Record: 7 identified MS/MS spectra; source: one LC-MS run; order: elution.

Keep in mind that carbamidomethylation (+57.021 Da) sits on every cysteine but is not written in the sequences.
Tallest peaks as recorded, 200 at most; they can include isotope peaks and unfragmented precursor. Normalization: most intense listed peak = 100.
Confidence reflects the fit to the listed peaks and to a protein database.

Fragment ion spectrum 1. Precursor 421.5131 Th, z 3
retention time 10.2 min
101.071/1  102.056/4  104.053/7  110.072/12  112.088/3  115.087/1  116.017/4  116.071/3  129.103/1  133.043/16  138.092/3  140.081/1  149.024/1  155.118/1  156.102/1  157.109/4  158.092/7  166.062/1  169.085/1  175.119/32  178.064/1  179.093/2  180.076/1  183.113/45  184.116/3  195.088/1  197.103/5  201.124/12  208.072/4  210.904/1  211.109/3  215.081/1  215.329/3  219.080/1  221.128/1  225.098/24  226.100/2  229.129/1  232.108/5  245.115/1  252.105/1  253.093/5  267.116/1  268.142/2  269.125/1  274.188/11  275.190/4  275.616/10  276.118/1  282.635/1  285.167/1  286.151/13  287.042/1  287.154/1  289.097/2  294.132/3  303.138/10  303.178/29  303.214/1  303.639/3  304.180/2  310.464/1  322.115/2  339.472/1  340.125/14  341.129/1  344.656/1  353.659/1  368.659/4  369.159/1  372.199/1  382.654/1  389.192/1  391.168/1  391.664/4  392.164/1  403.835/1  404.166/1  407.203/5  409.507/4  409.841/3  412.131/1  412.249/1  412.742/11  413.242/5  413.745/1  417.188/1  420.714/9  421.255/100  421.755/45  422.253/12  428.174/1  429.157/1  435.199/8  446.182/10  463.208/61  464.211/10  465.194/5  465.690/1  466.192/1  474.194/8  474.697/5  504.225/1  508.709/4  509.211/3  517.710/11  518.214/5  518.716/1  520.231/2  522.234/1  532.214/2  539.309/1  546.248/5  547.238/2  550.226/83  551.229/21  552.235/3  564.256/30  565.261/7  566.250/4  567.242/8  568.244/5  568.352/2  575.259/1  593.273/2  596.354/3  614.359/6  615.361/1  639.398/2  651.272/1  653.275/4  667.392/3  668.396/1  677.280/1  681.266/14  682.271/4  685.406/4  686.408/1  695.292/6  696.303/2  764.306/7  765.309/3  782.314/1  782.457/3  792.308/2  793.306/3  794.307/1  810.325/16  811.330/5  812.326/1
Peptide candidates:
#1 EVSHDMTCQR (confident)
Explained intensity: 58% | Order not shown by the fragments: none
Marked peaks: {"101.071": "immonium Q", "102.056": "a1", "104.053": "immonium M", "110.072": "immonium H", "112.088": "immonium R-NH3", "133.043": "immonium C(cam)", "157.109": "y1-H2O", "158.092": "y1-NH3", "175.119": "y1", "197.103": "internal-SH-CO", "201.124": "a2", "211.109": "b2-H2O", "225.098": "internal-SH", "226.100": "internal-SH+i", "232.108": "y3(2+)", "253.093": "internal-HD", "275.616": "b5-H2O(2+)", "276.118": "b5-H2O(2+)+i", "282.635": "y4(2+)", "285.167": "y2-H2O", "286.151": "y2-NH3", "287.154": "y2-NH3+i", "289.097": "internal-CQ", "303.178": "y2", "304.180": "y2+i", "322.115": "internal-SHD-H2O", "340.125": "internal-SHD", "341.129": "internal-SHD+i", "391.664": "b7-H2O(2+)", "392.164": "b7-H2O(2+)+i", "435.199": "b4-H2O", "446.182": "y3-NH3", "463.208": "y3", "464.211": "y3+i", "465.194": "y7-H2O(2+)", "474.194": "y7(2+)", "474.697": "y7(2+)+i", "508.709": "y8-H2O(2+)", "509.211": "y8-H2O(2+)+i", "517.710": "y8(2+)", "518.214": "y8(2+)+i", "518.716": "y8(2+)+2i", "546.248": "y4-H2O", "550.226": "b5-H2O", "551.229": "b5-H2O+i", "552.235": "b5-H2O+2i", "564.256": "y4", "565.261": "y4+i", "567.242": "y9(2+)", "677.280": "y5-H2O", "681.266": "b6-H2O", "682.271": "b6-H2O+i", "695.292": "y5", "782.314": "b7-H2O", "792.308": "y6-H2O", "793.306": "y6-NH3", "794.307": "y6-NH3+i", "810.325": "y6", "811.330": "y6+i", "812.326": "y6+2i"}

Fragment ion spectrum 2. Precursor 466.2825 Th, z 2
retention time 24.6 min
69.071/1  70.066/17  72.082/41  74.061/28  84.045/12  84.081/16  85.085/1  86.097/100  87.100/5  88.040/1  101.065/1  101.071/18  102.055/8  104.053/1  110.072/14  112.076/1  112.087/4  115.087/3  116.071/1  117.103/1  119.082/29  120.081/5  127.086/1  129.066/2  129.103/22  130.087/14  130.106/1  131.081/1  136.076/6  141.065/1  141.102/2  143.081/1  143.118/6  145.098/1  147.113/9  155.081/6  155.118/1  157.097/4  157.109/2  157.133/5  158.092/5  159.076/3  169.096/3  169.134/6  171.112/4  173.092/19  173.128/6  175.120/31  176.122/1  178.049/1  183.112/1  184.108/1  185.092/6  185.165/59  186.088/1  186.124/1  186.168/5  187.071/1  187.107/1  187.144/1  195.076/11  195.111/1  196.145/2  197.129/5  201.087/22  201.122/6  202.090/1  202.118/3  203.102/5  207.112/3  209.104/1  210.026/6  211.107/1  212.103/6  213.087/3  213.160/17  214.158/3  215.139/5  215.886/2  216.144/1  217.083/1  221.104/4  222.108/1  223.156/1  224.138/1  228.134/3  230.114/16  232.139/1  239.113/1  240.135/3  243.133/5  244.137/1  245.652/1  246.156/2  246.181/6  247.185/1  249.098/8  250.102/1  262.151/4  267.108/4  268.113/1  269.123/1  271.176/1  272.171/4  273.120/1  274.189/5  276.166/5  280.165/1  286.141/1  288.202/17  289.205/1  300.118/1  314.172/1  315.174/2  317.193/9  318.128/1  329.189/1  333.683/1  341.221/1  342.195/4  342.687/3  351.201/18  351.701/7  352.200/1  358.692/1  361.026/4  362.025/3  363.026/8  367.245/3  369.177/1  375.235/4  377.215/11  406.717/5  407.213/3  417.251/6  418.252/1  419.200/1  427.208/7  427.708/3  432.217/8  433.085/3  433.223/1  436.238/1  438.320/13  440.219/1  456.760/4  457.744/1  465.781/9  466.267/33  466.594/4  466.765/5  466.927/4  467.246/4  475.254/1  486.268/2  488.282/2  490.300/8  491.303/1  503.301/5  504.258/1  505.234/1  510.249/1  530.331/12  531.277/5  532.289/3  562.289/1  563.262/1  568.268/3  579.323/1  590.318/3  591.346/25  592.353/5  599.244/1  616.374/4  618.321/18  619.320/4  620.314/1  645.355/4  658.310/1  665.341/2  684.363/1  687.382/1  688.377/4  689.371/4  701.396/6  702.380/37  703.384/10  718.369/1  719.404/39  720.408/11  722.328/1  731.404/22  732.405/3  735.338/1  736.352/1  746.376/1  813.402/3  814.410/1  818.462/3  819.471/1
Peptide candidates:
#1 LVQTLTTR (confident)
Explained intensity: 42% | Order not shown by the fragments: L1-V2
Marked peaks: {"72.082": "immonium V", "74.061": "immonium T", "84.045": "immonium Q-NH3", "86.097": "immonium L/I", "87.100": "immonium L/I+i", "101.071": "immonium Q", "112.087": "immonium R-NH3", "157.109": "y1-H2O", "158.092": "y1-NH3", "175.120": "y1", "176.122": "y1+i", "185.165": "a2", "186.168": "a2+i", "213.160": "b2", "245.652": "y4(2+)", "276.166": "y2", "341.221": "b3", "351.201": "y6-H2O(2+)", "351.701": "y6-H2O(2+)+i", "352.200": "y6-H2O(2+)+2i", "377.215": "y3", "490.300": "y4", "491.303": "y4+i", "591.346": "y5", "592.353": "y5+i", "701.396": "y6-H2O", "702.380": "y6-NH3", "703.384": "y6-NH3+i", "719.404": "y6", "720.408": "y6+i"}
Another precursor seems to contribute: TTDLQISR, 2+, precursor 467.25. Ions: b2 203.102, y2 262.151, b3 318.128, y3 375.235, y5 616.374, y6 731.404

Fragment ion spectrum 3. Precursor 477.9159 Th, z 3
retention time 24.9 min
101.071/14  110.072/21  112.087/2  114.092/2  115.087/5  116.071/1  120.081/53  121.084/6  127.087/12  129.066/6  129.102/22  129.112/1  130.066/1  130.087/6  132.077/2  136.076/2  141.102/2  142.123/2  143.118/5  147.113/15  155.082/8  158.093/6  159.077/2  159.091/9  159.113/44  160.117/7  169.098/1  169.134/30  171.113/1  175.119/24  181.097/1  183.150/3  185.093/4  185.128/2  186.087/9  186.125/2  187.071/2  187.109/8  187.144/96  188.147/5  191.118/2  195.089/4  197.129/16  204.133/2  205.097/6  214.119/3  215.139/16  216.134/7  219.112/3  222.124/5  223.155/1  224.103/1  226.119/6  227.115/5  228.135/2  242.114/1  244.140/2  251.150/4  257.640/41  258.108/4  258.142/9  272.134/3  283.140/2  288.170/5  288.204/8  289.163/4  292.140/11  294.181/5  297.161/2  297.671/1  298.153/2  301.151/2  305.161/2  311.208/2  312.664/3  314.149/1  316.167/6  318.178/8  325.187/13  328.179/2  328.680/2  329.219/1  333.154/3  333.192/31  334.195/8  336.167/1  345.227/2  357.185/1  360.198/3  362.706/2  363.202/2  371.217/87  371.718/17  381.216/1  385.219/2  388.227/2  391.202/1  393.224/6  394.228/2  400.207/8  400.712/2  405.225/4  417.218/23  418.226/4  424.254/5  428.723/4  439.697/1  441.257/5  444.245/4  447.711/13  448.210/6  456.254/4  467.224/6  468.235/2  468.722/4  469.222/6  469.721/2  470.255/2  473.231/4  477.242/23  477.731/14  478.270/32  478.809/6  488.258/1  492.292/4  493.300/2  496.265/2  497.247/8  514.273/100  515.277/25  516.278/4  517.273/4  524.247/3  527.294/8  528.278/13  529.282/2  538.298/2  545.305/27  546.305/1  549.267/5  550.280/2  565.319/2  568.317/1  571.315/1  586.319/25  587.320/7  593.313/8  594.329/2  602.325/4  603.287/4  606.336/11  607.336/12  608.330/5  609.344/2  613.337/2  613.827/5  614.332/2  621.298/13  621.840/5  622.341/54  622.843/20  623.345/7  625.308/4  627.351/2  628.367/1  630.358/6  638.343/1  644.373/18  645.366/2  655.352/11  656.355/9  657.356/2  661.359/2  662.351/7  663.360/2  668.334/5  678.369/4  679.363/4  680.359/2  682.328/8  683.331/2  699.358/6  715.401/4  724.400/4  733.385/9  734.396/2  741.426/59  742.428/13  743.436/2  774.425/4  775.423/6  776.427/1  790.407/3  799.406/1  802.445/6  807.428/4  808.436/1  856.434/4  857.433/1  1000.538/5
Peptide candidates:
#1 SKIDAAFGQPGANR (confident)
Explained intensity: 25% | Order not shown by the fragments: S1-K2
Marked peaks: {"101.071": "immonium Q", "112.087": "immonium R-NH3", "120.081": "immonium F", "121.084": "immonium F+i", "129.112": "immonium R", "158.093": "y1-NH3", "175.119": "y1", "216.134": "b2", "226.119": "internal-PGA", "257.640": "y5(2+)", "258.108": "internal-DAA", "258.142": "y5(2+)+i", "272.134": "y2-NH3", "283.140": "internal-GQP", "289.163": "y2", "311.208": "b3-H2O", "329.219": "b3", "333.154": "internal-FGQ", "360.198": "y3", "417.218": "y4", "444.245": "b4", "497.247": "y5-NH3", "514.273": "y5", "515.277": "y5+i", "516.278": "y5+2i", "586.319": "b6", "587.320": "b6+i", "625.308": "y6-NH3", "682.328": "y7-NH3", "683.331": "y7-NH3+i", "699.358": "y7", "733.385": "b7", "790.407": "b8"}
Another precursor seems to contribute: TIPVQVNGK, 2+, precursor 478.28. Ions: y1 147.113, y2 204.133, b2 215.139, y3 318.178, y5 545.305, y6 644.373, y7 741.426

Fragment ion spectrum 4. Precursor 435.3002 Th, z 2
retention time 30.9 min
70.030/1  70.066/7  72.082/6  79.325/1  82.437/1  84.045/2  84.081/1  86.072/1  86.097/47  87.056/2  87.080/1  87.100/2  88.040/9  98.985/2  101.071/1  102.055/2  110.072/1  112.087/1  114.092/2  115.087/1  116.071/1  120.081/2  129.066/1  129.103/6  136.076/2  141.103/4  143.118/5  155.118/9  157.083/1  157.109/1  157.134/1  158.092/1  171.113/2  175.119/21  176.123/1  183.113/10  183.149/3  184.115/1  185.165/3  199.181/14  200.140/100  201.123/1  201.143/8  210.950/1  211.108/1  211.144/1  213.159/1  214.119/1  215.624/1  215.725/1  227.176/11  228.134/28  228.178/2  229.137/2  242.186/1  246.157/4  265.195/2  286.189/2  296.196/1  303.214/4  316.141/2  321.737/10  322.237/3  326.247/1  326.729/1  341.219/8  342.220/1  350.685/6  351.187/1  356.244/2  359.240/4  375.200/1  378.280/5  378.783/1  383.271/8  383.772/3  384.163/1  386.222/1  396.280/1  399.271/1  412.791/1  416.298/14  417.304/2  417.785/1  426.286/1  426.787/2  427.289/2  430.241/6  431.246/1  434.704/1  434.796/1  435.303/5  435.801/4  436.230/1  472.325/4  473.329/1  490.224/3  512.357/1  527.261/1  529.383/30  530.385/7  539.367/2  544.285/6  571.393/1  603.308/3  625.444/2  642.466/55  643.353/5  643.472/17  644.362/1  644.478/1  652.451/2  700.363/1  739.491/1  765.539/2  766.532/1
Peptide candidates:
#1 NILLLKR (confident)
Explained intensity: 72% | Order not shown by the fragments: none
Marked peaks: {"84.081": "immonium K-NH3", "86.097": "immonium L/I", "87.056": "a1", "87.100": "immonium L/I+i", "112.087": "immonium R-NH3", "157.109": "y1-H2O", "158.092": "y1-NH3", "175.119": "y1", "176.123": "y1+i", "199.181": "internal-IL-CO", "200.140": "a2", "201.143": "a2+i", "211.108": "b2-NH3", "227.176": "internal-IL", "228.134": "b2", "228.178": "internal-IL+i", "229.137": "b2+i", "242.186": "internal-LK", "265.195": "y4(2+)", "286.189": "y2-NH3", "303.214": "y2", "321.737": "y5(2+)", "322.237": "y5(2+)+i", "341.219": "b3", "342.220": "b3+i", "378.280": "y6(2+)", "378.783": "y6(2+)+i", "399.271": "y3-NH3", "416.298": "y3", "417.304": "y3+i", "426.787": "prec-NH3(2+)", "427.289": "prec-NH3(2+)+i", "435.303": "prec(2+)", "435.801": "prec(2+)+i", "512.357": "y4-NH3", "529.383": "y4", "530.385": "y4+i", "625.444": "y5-NH3", "642.466": "y5", "643.472": "y5+i", "644.478": "y5+2i"}
Another precursor seems to contribute: GLPLDEAR, 2+, precursor 435.74. Ions: b2 171.113, y2 246.157, y3 375.200, y4 490.224, y5 603.308, y6 700.363

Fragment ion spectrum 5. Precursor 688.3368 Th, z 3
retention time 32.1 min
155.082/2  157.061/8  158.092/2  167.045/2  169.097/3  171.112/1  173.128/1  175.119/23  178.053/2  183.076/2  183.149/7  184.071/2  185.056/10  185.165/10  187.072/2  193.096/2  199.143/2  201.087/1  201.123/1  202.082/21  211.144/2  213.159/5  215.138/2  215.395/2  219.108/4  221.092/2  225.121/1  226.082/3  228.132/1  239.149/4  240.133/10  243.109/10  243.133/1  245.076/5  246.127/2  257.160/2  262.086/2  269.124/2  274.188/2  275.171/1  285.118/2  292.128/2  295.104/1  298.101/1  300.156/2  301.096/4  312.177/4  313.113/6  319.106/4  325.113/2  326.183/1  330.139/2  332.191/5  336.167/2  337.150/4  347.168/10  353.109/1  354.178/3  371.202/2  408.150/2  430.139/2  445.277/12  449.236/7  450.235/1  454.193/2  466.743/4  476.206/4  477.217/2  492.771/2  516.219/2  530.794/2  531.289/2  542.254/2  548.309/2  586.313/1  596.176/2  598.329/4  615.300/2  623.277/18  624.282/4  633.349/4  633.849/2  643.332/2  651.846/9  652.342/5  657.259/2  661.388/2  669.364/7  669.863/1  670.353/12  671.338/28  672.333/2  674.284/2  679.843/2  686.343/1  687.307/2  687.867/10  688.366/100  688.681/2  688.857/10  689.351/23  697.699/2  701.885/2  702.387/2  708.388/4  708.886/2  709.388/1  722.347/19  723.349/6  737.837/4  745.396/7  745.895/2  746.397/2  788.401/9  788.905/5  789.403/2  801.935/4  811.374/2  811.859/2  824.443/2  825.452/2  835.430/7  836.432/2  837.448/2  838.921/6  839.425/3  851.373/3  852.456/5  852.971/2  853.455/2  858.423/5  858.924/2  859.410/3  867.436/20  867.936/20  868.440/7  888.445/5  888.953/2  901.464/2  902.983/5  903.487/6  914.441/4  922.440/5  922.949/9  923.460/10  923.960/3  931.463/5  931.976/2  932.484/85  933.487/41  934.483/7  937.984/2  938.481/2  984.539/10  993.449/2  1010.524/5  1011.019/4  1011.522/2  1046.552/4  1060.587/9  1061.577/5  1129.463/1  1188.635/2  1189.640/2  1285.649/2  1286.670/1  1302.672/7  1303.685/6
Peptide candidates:
#1 SNQGTCINQKPIVFEGDR (confident)
Explained intensity: 52% | Order not shown by the fragments: S1-N2, G16-D17
Marked peaks: {"158.092": "y1-NH3", "175.119": "y1", "183.149": "internal-PI-CO", "184.071": "b2-H2O", "185.056": "b2-NH3", "185.165": "internal-IV-CO", "187.072": "internal-EG", "202.082": "b2", "211.144": "internal-PI", "213.159": "internal-IV", "228.132": "internal-IN", "243.109": "internal-NQ", "257.160": "internal-QK", "262.086": "internal-TC", "301.096": "internal-GTC-H2O", "313.113": "b3-NH3", "319.106": "internal-GTC", "330.139": "b3", "347.168": "y3", "371.202": "internal-NQK", "466.743": "y8(2+)", "476.206": "y4", "530.794": "y9(2+)", "586.313": "y10-NH3(2+)", "623.277": "y5", "624.282": "y5+i", "643.332": "y11-NH3(2+)", "651.846": "y11(2+)", "652.342": "y11(2+)+i", "671.338": "b12(2+)", "708.388": "y12(2+)", "708.886": "y12(2+)+i", "709.388": "y12(2+)+2i", "722.347": "y6", "723.349": "y6+i", "788.401": "y13(2+)", "788.905": "y13(2+)+i", "789.403": "y13(2+)+2i", "835.430": "y7", "836.432": "y7+i", "838.921": "y14(2+)", "839.425": "y14(2+)+i", "858.423": "y15-H2O(2+)", "858.924": "y15-H2O(2+)+i", "867.436": "y15(2+)", "867.936": "y15(2+)+i", "868.440": "y15(2+)+2i", "922.949": "y16-NH3(2+)", "931.463": "y16(2+)", "932.484": "y8", "933.487": "y8+i", "934.483": "y8+2i", "1060.587": "y9", "1188.635": "y10", "1189.640": "y10+i", "1285.649": "y11-NH3", "1302.672": "y11", "1303.685": "y11+i"}

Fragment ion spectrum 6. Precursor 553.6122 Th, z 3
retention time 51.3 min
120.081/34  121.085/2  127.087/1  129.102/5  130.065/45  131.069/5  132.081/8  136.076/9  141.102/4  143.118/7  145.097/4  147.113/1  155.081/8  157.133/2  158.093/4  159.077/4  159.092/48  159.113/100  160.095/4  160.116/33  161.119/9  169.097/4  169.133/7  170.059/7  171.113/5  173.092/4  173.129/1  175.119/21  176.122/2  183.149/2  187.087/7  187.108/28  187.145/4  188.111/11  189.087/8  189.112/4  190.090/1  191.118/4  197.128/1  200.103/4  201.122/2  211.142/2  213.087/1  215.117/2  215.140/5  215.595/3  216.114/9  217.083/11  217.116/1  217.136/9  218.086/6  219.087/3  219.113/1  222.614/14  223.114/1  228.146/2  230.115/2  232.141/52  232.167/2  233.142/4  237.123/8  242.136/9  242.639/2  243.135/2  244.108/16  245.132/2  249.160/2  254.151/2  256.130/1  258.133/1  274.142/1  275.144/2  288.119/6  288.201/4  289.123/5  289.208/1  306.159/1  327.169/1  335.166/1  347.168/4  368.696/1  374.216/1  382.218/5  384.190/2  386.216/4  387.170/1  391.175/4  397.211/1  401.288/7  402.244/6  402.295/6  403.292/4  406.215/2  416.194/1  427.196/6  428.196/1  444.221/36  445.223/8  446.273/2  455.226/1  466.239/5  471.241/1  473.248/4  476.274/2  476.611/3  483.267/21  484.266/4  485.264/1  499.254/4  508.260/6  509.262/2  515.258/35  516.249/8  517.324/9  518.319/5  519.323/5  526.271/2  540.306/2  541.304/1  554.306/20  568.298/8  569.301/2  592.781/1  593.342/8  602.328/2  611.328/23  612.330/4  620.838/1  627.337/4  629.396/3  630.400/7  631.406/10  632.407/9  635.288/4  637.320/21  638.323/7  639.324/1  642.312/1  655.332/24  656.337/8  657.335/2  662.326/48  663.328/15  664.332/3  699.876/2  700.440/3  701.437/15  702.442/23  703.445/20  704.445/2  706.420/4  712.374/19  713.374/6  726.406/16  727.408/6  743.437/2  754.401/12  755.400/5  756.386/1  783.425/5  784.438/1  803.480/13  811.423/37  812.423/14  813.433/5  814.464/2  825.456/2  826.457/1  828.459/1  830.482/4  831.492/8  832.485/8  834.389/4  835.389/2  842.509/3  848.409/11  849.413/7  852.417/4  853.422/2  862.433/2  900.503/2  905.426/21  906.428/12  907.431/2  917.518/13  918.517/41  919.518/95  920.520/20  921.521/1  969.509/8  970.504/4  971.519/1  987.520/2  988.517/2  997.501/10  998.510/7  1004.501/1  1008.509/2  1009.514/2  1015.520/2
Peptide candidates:
#1 RAPGWSVGWFAPDGR (confident)
Explained intensity: 38% | Order not shown by the fragments: R1-A2, P3-G4
Marked peaks: {"120.081": "immonium F", "121.085": "immonium F+i", "158.093": "y1-NH3", "159.092": "immonium W", "160.095": "immonium W+i", "175.119": "y1", "176.122": "y1+i", "215.117": "y2-NH3", "222.614": "y4(2+)", "223.114": "y4(2+)+i", "228.146": "b2", "232.141": "y2", "233.142": "y2+i", "258.133": "y5(2+)", "347.168": "y3", "368.696": "b7-H2O(2+)", "382.218": "b4", "391.175": "internal-GWF", "397.211": "b8-H2O(2+)", "406.215": "b8(2+)", "416.194": "y7-NH3(2+)", "427.196": "y4-NH3", "428.196": "internal-PGWS", "444.221": "y4", "445.223": "y4+i", "499.254": "b9(2+)", "515.258": "y5", "540.306": "a5", "568.298": "b5", "569.301": "b5+i", "627.337": "a6", "637.320": "b6-H2O", "638.323": "b6-H2O+i", "639.324": "b6-H2O+2i", "655.332": "b6", "656.337": "b6+i", "657.335": "b6+2i", "662.326": "y6", "663.328": "y6+i", "664.332": "y6+2i", "726.406": "a7", "727.408": "a7+i", "754.401": "b7", "755.400": "b7+i", "783.425": "a8", "811.423": "b8", "812.423": "b8+i", "813.433": "b8+2i", "848.409": "y7", "849.413": "y7+i", "905.426": "y8", "906.428": "y8+i", "907.431": "y8+2i", "969.509": "a9", "970.504": "a9+i", "997.501": "b9", "998.510": "b9+i", "1004.501": "y9"}

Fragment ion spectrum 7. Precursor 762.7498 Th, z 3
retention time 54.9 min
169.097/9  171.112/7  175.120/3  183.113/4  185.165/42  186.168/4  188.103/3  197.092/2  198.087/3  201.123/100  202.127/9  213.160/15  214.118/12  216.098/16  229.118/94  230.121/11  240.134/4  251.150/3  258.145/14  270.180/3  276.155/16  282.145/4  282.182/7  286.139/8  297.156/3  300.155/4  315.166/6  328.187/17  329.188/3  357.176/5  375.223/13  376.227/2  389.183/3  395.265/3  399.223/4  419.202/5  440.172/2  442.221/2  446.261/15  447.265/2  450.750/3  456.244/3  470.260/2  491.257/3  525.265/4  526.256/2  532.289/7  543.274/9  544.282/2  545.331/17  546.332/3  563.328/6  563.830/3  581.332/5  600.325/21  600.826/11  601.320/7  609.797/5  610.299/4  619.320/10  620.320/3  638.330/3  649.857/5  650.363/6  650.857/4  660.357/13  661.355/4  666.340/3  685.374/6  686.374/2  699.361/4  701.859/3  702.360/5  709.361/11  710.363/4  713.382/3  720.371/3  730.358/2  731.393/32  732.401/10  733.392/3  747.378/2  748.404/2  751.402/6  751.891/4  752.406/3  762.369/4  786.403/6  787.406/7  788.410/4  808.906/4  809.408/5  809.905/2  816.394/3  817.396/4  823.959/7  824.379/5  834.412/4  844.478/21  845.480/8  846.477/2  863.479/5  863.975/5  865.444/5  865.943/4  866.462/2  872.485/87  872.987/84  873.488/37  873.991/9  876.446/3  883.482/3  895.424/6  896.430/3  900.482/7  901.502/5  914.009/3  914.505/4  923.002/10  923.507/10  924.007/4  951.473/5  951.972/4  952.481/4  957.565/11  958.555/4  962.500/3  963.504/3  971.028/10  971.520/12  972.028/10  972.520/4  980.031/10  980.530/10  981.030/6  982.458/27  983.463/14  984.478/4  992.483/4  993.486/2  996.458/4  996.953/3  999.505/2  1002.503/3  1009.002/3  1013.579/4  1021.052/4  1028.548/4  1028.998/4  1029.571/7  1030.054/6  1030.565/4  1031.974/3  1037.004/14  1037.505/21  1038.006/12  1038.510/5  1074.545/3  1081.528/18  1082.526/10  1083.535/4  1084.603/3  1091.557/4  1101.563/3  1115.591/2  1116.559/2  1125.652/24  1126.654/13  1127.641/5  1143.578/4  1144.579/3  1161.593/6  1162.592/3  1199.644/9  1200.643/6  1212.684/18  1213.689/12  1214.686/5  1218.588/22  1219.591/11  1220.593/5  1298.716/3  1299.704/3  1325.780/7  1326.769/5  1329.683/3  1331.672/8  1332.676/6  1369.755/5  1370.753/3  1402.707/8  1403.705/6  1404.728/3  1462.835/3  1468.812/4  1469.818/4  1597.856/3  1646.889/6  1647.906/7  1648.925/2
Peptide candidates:
#1 DLVNTPPSHLSPALLADVAVEK (confident)
Explained intensity: 59% | Order not shown by the fragments: D1-L2, P7-S8, H9-L10, P12-A13, E21-K22
Marked peaks: {"169.097": "internal-PA", "171.112": "internal-VA", "188.103": "internal-NT-CO", "198.087": "internal-NT-H2O", "201.123": "a2", "202.127": "a2+i", "214.118": "internal-VN", "216.098": "internal-NT", "229.118": "b2", "230.121": "b2+i", "251.150": "internal-HL", "258.145": "y2-H2O", "276.155": "y2", "282.145": "internal-PPS", "282.182": "internal-PAL", "286.139": "internal-ADV", "297.156": "internal-VNT-H2O", "300.155": "internal-LAD", "315.166": "internal-VNT", "328.187": "b3", "329.188": "b3+i", "357.176": "internal-ADVA", "375.223": "y3", "376.227": "y3+i", "395.265": "internal-PALL", "399.223": "internal-LADV", "419.202": "internal-PPSH", "446.261": "y4", "447.265": "y4+i", "525.265": "b5-H2O", "532.289": "internal-PPSHL", "543.274": "b5", "544.282": "b5+i", "545.331": "y5", "546.332": "y5+i", "563.328": "y11(2+)", "563.830": "y11(2+)+i", "581.332": "internal-PALLAD", "619.320": "internal-PPSHLS", "620.320": "internal-PPSHLS+i", "660.357": "y6", "661.355": "y6+i", "713.382": "y7-H2O", "731.393": "y7", "732.401": "y7+i", "823.959": "y16(2+)", "844.478": "y8", "845.480": "y8+i", "846.477": "y8+2i", "863.479": "y17-H2O(2+)", "863.975": "y17-H2O(2+)+i", "872.485": "y17(2+)", "872.987": "y17(2+)+i", "873.488": "y17(2+)+2i", "873.991": "y17(2+)+3i", "914.009": "y18-H2O(2+)", "914.505": "y18-H2O(2+)+i", "923.002": "y18(2+)", "923.507": "y18(2+)+i", "924.007": "y18(2+)+2i", "957.565": "y9", "971.028": "y19-H2O(2+)", "980.031": "y19(2+)", "980.530": "y19(2+)+i", "981.030": "y19(2+)+2i", "1021.052": "y20-NH3(2+)", "1029.571": "y20(2+)", "1125.652": "y11", "1126.654": "y11+i", "1143.578": "b11-H2O", "1144.579": "b11-H2O+i", "1161.593": "b11", "1162.592": "b11+i", "1212.684": "y12", "1213.689": "y12+i", "1214.686": "y12+2i", "1329.683": "b13", "1462.835": "y14"}
Another precursor seems to contribute: VLGNGDIDVALHVSADAFSASAR, 3+, precursor 762.39. Ions: y1 175.120, b2 213.160, b3 270.180, y5 491.257, y6 638.330, y7 709.361, y9 895.424, y10 982.458, y11 1081.528, y12 1218.588, y13 1331.672, y14 1402.707

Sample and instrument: The material is from Frankia alni ACN14a. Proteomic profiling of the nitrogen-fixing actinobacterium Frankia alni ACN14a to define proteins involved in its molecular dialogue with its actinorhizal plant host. The sample: strain: ACN14a. The protein sample was treated with trypsin for digestion. Tandem mass spectra were obtained on Q Exactive.